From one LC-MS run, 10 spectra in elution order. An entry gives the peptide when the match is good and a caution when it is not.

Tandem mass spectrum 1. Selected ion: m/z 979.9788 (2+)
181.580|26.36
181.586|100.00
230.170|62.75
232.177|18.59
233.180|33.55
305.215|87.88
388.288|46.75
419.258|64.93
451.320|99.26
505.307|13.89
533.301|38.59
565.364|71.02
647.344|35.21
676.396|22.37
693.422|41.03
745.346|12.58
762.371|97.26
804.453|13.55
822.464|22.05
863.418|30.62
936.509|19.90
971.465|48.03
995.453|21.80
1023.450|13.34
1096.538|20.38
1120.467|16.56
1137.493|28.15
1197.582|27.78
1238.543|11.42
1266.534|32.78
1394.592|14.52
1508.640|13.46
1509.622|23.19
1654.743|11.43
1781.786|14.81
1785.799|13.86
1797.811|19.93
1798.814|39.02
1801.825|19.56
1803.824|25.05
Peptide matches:
* [+304.2071]-NNNDTC[+57.0215]NEQNK[+304.2071]	almost certain, 99%
Elemental formula: C65[13C]14H129N21[15N]4O30S | Matched intensity: 67%
Annotation:
mz,ion
305.215,cleaved tag
419.258,b1
451.320,y1
505.307,a2
533.301,b2
565.364,y2
647.344,b3
676.396,y3-NH3
693.422,y3
745.346,b4-NH3
762.371,b4
804.453,y4-H2O
822.464,y4
863.418,b5
936.509,y5
971.465,prec-NH3++
995.453,a6
1023.450,b6
1096.538,y6
1120.467,b7-NH3
1137.493,b7
1197.582,y7
1238.543,a8
1266.534,b8
1394.592,b9
1508.640,b10

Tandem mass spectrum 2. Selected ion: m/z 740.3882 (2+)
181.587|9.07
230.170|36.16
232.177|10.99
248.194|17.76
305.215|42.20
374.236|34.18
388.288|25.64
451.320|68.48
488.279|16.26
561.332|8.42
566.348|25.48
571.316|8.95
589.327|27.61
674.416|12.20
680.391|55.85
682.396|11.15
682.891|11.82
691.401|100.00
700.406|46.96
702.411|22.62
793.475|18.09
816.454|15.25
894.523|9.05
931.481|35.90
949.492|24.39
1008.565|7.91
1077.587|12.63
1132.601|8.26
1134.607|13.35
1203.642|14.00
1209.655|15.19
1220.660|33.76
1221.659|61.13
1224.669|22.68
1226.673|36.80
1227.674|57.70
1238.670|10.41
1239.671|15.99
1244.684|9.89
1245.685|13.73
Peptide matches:
* [+304.2071]-S[+79.9663]NTINDK[+304.2071]	almost certain, 99%
Elemental formula: C47[13C]14H105N12[15N]4O23P | Matched intensity: 43%
Annotation:
mz,ion
305.215,cleaved tag
451.320,y1
488.279,b2-H3PO4
566.348,y2
589.327,b3-H3PO4
680.391,y3
691.401,prec-H3PO4++
702.411,b4-H3PO4
793.475,y4
816.454,b5-H3PO4
894.523,y5
931.481,b6-H3PO4
1008.565,y6

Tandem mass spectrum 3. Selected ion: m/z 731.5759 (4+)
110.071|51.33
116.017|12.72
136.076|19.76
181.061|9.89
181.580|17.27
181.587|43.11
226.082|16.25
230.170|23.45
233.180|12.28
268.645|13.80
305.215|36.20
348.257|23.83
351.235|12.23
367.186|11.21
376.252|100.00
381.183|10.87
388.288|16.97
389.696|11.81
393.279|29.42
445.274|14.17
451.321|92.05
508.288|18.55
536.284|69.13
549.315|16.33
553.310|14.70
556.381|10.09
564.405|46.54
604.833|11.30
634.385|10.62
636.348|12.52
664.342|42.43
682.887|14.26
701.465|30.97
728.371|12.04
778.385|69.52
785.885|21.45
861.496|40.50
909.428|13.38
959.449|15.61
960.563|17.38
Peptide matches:
* [+304.2071]-AC[+57.0215]QNMNS[+79.9663]YDDDQHVC[+57.0215]HLK[+304.2071]	highly likely, 90%
* [+304.2071]-AC[+57.0215]QNMNSY[+79.9663]DDDQHVC[+57.0215]HLK[+304.2071]	less likely, 10%
Same sequence; the site is what is uncertain.
Elemental formula: C105[13C]14H186N31[15N]4O42PS3 | Matched intensity: 71%
Annotation, assuming the first:
mz,ion
110.071,imm(H)
136.076,imm(Y)
305.215,cleaved tag
348.257,a1
351.235,y3++
376.252,b1
451.321,y1
508.288,a2
536.284,b2
549.315,y6++
564.405,y2
604.833,y7-NH3++
636.348,a3
664.342,b3
701.465,y3
728.371,y9++
778.385,b4
785.885,y10++
861.496,y4
909.428,b5
960.563,y5

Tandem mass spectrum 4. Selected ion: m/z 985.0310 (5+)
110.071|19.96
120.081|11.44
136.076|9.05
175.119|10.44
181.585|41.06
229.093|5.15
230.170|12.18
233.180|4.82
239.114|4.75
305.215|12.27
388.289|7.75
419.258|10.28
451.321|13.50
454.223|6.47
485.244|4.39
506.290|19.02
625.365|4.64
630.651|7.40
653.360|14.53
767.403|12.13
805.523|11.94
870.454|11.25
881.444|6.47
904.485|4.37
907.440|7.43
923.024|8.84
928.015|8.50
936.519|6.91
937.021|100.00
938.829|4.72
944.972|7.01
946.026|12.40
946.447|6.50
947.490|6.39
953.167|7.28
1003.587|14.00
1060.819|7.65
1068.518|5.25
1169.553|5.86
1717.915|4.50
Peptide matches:
* [+304.2071]-NSFNNSSNLQHTYNNNYNQYDHK[+304.2071]NS[+79.9663]NDS[+79.9663]YTRNER	less likely, 15%
* [+304.2071]-NSFNNSSNLQHT[+79.9663]YNNNYNQYDHK[+304.2071]NSNDS[+79.9663]YTRNER	less likely, 10%
* [+304.2071]-NSFNNSSNLQHTYNNNYNQY[+79.9663]DHK[+304.2071]NSNDS[+79.9663]YTRNER	less likely, 5%
* [+304.2071]-NSFNNSSNLQHTYNNNYNQYDHK[+304.2071]NS[+79.9663]NDSYT[+79.9663]RNER	less likely, 5%
Same sequence; the site is what is uncertain.
Annotation, assuming the first:
mz,ion
110.071,imm(H)
120.081,imm(F)
136.076,imm(Y)
175.119,y1
305.215,cleaved tag
419.258,b1
454.223,y7-H3PO4++
506.290,b2
625.365,a3
653.360,b3
767.403,b4
881.444,b5
907.440,y7-H3PO4
1169.553,b8

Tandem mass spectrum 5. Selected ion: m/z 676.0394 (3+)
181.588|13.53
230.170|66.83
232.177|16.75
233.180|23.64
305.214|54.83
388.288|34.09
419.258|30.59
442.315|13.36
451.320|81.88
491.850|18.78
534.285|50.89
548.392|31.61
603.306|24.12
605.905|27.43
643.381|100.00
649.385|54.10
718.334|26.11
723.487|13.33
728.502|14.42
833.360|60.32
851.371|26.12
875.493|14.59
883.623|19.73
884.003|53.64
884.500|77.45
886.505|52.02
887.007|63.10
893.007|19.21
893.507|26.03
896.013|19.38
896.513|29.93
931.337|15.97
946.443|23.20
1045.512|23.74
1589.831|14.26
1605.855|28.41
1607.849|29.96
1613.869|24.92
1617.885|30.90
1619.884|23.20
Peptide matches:
* [+304.2071]-NDS[+79.9663]DDIVK[+304.2071]K[+304.2071]	almost certain, 99%
Elemental formula: C66[13C]21H148N15[15N]6O30P | Matched intensity: 47%
Annotation:
mz,ion
305.214,cleaved tag
419.258,b1
442.315,y2++
451.320,y1
491.850,y3++
534.285,b2
548.392,y4++
603.306,b3-H3PO4
605.905,y5++
643.381,prec-H3PO4+++
718.334,b4-H3PO4
833.360,b5-H3PO4
883.623,y2
931.337,b5
946.443,b6-H3PO4
1045.512,b7-H3PO4
1589.831,y8-H2O
1607.849,y8

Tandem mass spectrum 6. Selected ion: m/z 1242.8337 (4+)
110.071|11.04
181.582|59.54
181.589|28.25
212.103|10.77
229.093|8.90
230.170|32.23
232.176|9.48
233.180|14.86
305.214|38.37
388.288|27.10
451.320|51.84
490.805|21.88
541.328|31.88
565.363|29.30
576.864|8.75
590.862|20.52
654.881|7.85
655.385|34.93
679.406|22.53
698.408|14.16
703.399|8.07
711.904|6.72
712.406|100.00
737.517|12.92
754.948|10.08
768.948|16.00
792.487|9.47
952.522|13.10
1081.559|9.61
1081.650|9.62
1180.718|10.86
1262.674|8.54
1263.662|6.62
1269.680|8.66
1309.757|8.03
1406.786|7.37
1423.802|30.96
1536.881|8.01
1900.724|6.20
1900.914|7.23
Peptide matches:
* [+304.2071]-K[+304.2071]NETVENIPNNNDNNNDS[+79.9663]SS[+79.9663]NNK[+304.2071]EEEC[+57.0215]LNNK[+304.2071]	less likely, 30%
* [+304.2071]-K[+304.2071]NETVENIPNNNDNNNDS[+79.9663]S[+79.9663]SNNK[+304.2071]EEEC[+57.0215]LNNK[+304.2071]	less likely, 30%
* [+304.2071]-K[+304.2071]NETVENIPNNNDNNNDSS[+79.9663]S[+79.9663]NNK[+304.2071]EEEC[+57.0215]LNNK[+304.2071]	less likely, 30%
Same sequence; the site is what is uncertain.
Annotation, assuming the first:
mz,ion
212.103,internal PN
229.093,internal NN
305.214,cleaved tag
451.320,y1
490.805,b3++
541.328,b4++
565.363,y2
590.862,b5++
655.385,b6++
679.406,y3
703.399,b7-H2O++
712.406,b7++
737.517,b1
768.948,b8++
792.487,y4
952.522,y5
1081.559,y6
1081.650,b4
1180.718,b5
1309.757,b6
1406.786,b7-NH3
1423.802,b7
1536.881,b8

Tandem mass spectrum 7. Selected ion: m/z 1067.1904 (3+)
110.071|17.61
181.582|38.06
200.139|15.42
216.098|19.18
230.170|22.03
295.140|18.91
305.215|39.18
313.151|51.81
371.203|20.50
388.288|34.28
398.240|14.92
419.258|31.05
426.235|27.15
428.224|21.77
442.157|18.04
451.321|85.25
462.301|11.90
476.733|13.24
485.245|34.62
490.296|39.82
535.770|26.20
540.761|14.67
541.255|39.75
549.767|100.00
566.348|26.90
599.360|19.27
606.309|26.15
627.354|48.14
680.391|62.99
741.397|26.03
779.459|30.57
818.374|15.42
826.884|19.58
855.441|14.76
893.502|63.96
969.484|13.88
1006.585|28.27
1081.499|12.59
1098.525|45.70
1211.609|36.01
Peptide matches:
* [+304.2071]-NAHNNNEISS[+79.9663]STDPTNIINVNDK[+304.2071]	less likely, 30%
* [+304.2071]-NAHNNNEISSS[+79.9663]TDPTNIINVNDK[+304.2071]	less likely, 25%
* [+304.2071]-NAHNNNEISSST[+79.9663]DPTNIINVNDK[+304.2071]	less likely, 20%
* [+304.2071]-NAHNNNEISSSTDPT[+79.9663]NIINVNDK[+304.2071]	less likely, 15%
Same sequence; the site is what is uncertain.
Annotation, assuming the first:
mz,ion
110.071,imm(H)
216.098,internal TN
295.140,internal PTN-H2O
305.215,cleaved tag
313.151,internal PTN
371.203,b4++
419.258,b1
426.235,internal PTNI
428.224,b5++
451.321,y1
462.301,a2
476.733,b6-NH3++
485.245,b6++
490.296,b2
540.761,b7-H2O++
541.255,b7-NH3++
549.767,b7++
566.348,y2
599.360,a3
606.309,b8++
627.354,b3
680.391,y3
741.397,b4
779.459,y4
855.441,b5
893.502,y5
969.484,b6
1006.585,y6
1081.499,b7-NH3
1098.525,b7
1211.609,b8

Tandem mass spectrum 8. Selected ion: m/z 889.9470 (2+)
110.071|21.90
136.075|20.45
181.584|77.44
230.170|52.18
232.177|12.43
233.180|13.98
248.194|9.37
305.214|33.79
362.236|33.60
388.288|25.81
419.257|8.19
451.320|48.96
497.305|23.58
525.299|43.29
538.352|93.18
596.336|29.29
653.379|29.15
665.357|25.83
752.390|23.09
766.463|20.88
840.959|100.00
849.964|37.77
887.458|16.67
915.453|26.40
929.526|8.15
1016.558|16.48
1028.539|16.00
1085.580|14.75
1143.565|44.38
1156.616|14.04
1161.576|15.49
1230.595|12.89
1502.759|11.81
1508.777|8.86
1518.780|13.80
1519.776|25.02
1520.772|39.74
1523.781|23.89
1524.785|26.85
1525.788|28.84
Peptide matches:
* [+304.2071]-GYAS[+79.9663]SYLDSK[+304.2071]	highly likely, 95%
Elemental formula: C64[13C]14H122N13[15N]4O27P | Matched intensity: 59%
Annotation:
mz,ion
136.075,imm(Y)
305.214,cleaved tag
362.236,b1
451.320,y1
497.305,a2
525.299,b2
538.352,y2
596.336,b3
653.379,y3
665.357,b4-H3PO4
752.390,b5-H3PO4
766.463,y4
840.959,prec-H3PO4++
915.453,b6-H3PO4
929.526,y5
1016.558,y6
1028.539,b7-H3PO4
1085.580,y7-H3PO4
1143.565,b8-H3PO4
1156.616,y8-H3PO4
1230.595,b9-H3PO4

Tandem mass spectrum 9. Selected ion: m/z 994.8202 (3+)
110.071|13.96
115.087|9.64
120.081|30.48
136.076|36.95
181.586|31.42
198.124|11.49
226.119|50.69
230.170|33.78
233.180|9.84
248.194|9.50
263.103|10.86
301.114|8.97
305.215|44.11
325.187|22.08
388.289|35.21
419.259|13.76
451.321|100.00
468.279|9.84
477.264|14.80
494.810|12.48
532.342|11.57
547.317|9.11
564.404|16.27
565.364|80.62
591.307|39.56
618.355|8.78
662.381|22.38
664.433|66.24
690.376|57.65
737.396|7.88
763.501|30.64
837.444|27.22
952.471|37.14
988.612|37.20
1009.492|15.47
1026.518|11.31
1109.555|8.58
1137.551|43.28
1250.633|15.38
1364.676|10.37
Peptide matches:
* [+304.2071]-GDNVFDGQINGNES[+79.9663]YPQVVNK[+304.2071]	more likely than not, 80%
* [+304.2071]-GDNVFDGQINGNESY[+79.9663]PQVVNK[+304.2071]	less likely, 15%
Same sequence; the site is what is uncertain.
Annotation, assuming the first:
mz,ion
120.081,imm(F)
136.076,imm(Y)
198.124,internal PQ-CO
226.119,internal PQ
263.103,internal FD
301.114,internal DGQ
305.215,cleaved tag
325.187,internal PQV
451.321,y1
477.264,b2
494.810,y6++
565.364,y2
591.307,b3
662.381,a4
664.433,y3
690.376,b4
763.501,y4
837.444,b5
952.471,b6
988.612,y6
1009.492,b7
1109.555,a8
1137.551,b8
1250.633,b9
1364.676,b10

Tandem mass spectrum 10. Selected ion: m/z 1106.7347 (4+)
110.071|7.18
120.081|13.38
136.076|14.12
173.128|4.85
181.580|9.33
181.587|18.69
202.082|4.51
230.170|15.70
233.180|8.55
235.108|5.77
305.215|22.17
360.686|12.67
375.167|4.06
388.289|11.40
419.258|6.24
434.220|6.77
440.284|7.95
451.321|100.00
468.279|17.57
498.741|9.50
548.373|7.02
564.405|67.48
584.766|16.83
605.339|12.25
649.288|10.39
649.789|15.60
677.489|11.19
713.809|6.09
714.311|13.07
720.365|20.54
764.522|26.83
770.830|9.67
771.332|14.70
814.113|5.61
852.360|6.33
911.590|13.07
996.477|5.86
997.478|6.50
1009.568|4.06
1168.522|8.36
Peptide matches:
* [+304.2071]-YHDFEGDEENYNTSERDENSM[+15.9949]YDS[+79.9663]NAFSIIK[+304.2071]	less likely, 30%
* [+304.2071]-YHDFEGDEENYNTSERDENS[+79.9663]M[+15.9949]YDSNAFSIIK[+304.2071]	less likely, 30%
* [+304.2071]-YHDFEGDEENYNTS[+79.9663]ERDENSM[+15.9949]YDSNAFSIIK[+304.2071]	less likely, 25%
* [+304.2071]-YHDFEGDEENYNT[+79.9663]SERDENSM[+15.9949]YDSNAFSIIK[+304.2071]	less likely, 10%
Same sequence; the site is what is uncertain.
Annotation, assuming the first:
mz,ion
110.071,imm(H)
120.081,imm(F)
136.076,imm(Y)
202.082,internal NS
235.108,internal FS
305.215,cleaved tag
360.686,b3++
434.220,b4++
440.284,a1
451.321,y1
468.279,b1
498.741,b5++
564.405,y2
584.766,b7++
605.339,b2
649.288,b8++
649.789,b8++ 13C
677.489,y3
713.809,b9++
720.365,b3
764.522,y4
770.830,b10++
771.332,b10++ 13C
852.360,b11++
911.590,y5
996.477,b5
997.478,b5 13C
1168.522,b7

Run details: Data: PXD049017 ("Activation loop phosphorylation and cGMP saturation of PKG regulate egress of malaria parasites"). Sample origin: Plasmodium falciparum 3D7. Recorded for this sample: strain: 3D7; material: schizonts; treatment: compound 2 for 2 h then washout for 15 min; extract: phosphopeptides (SMOAC TiO2 and Fe-NTA), high pH reversed-phase fraction; tmt mix: PKG-GFP control, pkg T695A and pkg T695E lines (rapamycin treated), 3 biological x 2 technical replicates; fraction: 4. Cleavage enzyme: trypsin. Instrument and fragmentation method: Orbitrap Eclipse, HCD.